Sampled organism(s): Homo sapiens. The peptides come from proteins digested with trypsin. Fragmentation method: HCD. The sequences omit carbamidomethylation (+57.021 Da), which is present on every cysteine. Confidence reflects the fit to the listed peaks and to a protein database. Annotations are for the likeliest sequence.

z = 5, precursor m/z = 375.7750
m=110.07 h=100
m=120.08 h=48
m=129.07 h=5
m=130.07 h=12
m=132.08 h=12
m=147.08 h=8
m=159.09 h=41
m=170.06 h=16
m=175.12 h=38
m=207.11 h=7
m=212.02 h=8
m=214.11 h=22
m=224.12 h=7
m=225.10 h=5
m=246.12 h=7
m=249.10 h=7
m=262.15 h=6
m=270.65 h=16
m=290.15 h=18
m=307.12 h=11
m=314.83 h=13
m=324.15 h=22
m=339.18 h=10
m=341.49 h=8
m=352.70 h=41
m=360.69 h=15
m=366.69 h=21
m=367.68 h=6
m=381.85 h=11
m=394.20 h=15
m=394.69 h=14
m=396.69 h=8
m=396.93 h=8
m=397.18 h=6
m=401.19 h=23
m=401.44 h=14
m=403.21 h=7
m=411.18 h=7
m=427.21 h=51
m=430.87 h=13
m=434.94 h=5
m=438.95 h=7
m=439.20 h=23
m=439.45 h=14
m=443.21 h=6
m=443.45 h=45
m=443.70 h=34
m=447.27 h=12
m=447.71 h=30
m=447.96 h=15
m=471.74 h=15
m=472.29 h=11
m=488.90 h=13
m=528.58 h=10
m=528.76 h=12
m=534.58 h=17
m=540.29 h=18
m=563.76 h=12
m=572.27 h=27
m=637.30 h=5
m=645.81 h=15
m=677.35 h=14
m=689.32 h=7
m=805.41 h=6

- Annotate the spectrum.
  110.07 [imm H], 427.21 [y3], 120.08 [imm F], 159.09 [imm W], 175.12 [y1], 572.27 [y9++], 324.15 [int. WH], 214.11 [y3++], 540.29 [y4], 290.15 [y2], 534.58 [y13+++], 270.65 [y4++], 471.74 [y7++], 394.20 [y6-H2O++], 645.81 [y10++], 677.35 [y5], 394.69 [y6-NH3++], 430.87 [y10+++], 314.83 [y7+++], 488.90 [y12+++], 563.76 [y9-NH3++], 528.76 [y8++], 381.85 [y9+++], 339.18 [y5++], 403.21 [y6++], 411.18 [b3], 246.12 [a2], 689.32 [y11++], 805.41 [y6], 637.30 [y10-NH3++], 225.10 [int. HS]

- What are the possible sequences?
  SWHSSFSNHQHLHDR
Estimated confidence: 0.99
Runners-up: nothing close